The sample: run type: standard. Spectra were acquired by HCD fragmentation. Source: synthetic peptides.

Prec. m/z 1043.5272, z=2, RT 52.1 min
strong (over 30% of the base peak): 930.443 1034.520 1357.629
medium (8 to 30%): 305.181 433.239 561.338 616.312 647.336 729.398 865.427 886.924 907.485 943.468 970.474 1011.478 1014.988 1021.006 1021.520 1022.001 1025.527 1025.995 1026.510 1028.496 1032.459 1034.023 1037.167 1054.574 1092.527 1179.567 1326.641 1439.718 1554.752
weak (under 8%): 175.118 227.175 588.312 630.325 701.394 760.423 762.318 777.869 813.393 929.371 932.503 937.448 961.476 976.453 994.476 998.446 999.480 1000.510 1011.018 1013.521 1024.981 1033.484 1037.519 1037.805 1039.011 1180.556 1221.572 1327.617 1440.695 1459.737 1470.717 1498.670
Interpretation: LLSFADLFSC(cam)EELKQSAK
How sure: near certain
Close rivals: none
Modifications: carbamidomethylation on C10 | Calculated mass: 2085.0452 Da | Measured neutral mass: 2085.040 Da | Stretches of unproven order: E11-L13, S16-A17
Peak labels: b2 (227.175) | y3 (305.181) | y4 (433.239) | y5 (561.338) | b6 (647.336) | b7 (760.423) | y13^2+ (777.869) | y14^2+ (813.393) | y15^2+ (886.924) | b8 (907.485) | y16^2+ (930.443) | y8 (932.503) | b17-18^2+ (961.476) | b17^2+ (970.474) | parent-18^2+ (1034.520) | y9 (1092.527) | y10 (1179.567) | y11 (1326.641) | y12 (1439.718) | y13 (1554.752)